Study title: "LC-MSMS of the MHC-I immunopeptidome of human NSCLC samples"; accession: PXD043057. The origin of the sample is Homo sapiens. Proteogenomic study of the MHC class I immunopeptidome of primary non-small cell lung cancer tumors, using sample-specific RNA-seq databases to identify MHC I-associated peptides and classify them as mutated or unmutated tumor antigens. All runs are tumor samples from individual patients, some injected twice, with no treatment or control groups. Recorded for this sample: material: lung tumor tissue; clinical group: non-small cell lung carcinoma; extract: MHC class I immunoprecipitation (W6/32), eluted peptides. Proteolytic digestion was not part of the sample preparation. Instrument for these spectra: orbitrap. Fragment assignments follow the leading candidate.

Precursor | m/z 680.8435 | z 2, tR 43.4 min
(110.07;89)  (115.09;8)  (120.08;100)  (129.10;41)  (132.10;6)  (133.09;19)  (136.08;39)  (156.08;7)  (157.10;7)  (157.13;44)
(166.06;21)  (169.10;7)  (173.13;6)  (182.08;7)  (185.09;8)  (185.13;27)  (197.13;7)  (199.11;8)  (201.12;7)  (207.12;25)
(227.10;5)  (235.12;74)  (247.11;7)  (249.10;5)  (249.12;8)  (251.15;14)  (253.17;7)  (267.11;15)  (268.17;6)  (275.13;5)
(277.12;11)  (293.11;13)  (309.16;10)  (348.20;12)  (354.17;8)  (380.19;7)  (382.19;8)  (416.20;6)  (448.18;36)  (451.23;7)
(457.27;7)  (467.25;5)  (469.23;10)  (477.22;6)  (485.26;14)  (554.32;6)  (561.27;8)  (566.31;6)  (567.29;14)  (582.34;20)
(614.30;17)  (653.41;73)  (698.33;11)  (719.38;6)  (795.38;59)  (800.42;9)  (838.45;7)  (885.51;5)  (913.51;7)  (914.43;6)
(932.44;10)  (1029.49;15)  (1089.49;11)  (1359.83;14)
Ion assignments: [(182.08, "y1 +Y"), (448.18, "y3 +HE"), (561.27, "y4 +I"), (698.33, "y5 +H"), (795.38, "y6 +P"), (932.44, "y7 +H"), (1029.49, "y8 +P"), (185.13, "b2 +AL"), (566.31, "b5 +FPH"), (800.42, "b7 +PH"), (913.51, "b8 +I"), (293.11, "y2-H2O"), (914.43, "y7-H2O"), (157.13, "a2"), (885.51, "a8"), (207.12, "int(PH-CO)"), (235.12, "int(PH)"), (249.10, "int(HE-H2O)"), (251.15, "int(HI)"), (267.11, "int(HE)"), (348.20, "int(PHI)"), (380.19, "int(IHE)"), (382.19, "int(FPH)"), (469.23, "int(PHPH)"), (485.26, "int(HPHI)"), (614.30, "int(PHIHE)"), (719.38, "int(PHPHIH)"), (110.07, "immonium H"), (120.08, "immonium F"), (136.08, "immonium Y")]
Top hit: ALFPHPHIHEY [high, 99%]
Modifications: none
Chemical formula: C66H89N17O15
Monoisotopic mass: 1359.6724 Da
Mass error: +0.0 ppm
Matched intensity: 64%
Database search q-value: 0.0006
Protein: FHF complex subunit HOOK-interacting protein 2B (FHIP2B, Q86V87)
Organism: Homo sapiens
Neutral mass: 1359.672 Da